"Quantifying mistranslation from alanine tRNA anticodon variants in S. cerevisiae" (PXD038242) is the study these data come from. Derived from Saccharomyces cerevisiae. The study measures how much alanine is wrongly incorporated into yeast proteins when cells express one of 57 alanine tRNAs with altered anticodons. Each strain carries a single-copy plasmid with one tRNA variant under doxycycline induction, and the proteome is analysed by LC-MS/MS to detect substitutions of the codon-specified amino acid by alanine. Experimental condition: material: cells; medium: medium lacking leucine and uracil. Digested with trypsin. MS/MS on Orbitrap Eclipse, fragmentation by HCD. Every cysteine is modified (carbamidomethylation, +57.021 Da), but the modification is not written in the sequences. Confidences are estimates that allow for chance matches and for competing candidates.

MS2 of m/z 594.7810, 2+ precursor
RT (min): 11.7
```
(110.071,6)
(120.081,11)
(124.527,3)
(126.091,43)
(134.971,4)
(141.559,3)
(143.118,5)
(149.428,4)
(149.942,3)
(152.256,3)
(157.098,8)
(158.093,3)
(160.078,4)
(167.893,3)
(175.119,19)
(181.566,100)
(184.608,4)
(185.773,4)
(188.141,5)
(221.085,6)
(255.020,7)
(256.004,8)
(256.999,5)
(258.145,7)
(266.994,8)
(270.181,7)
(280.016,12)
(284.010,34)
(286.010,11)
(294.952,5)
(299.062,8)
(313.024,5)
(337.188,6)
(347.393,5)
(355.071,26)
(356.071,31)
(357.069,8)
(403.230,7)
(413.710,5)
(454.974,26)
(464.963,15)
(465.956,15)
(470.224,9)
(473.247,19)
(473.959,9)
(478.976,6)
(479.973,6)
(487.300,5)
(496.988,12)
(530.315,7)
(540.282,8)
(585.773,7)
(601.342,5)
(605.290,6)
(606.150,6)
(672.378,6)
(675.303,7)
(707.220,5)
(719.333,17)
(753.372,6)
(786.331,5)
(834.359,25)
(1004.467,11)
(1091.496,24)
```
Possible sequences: {"PSK(ac)DNSDVER": 0.99}
Modifications: acetylation on K3
Elemental formula: C47H77N15O21
Monoisotopic mass: 1187.5418 Da
Error: +4.7 ppm
Bond coverage: 7 of 9
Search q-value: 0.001
Source protein: Triacylglycerol lipase 4 (TGL4, P36165)
Order not fixed by the main ion series: S6-D7, V8-E9
Marked peaks: y1 at 175.119, y3 at 403.230, y5 at 605.290, y6 at 719.333, y7 at 834.359, y8 at 1004.467, y9 at 1091.496, b4 at 470.224, b7 at 786.331, y1-NH3 at 158.093, b3-H2O at 337.188, a2 at 157.098, precursor-H2O^2 at 585.773, Imm-K(ac)-NH3 at 126.091, Imm-K(ac) at 143.118